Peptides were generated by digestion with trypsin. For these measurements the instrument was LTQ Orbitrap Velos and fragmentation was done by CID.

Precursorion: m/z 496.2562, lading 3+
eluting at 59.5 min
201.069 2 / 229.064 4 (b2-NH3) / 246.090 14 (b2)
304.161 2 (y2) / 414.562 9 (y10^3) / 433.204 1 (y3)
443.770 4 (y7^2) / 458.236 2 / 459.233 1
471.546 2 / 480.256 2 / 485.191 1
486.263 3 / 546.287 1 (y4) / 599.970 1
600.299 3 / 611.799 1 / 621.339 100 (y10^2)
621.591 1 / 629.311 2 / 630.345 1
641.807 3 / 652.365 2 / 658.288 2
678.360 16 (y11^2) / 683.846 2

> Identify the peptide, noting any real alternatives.
MNPEELKVLEER, high, 99%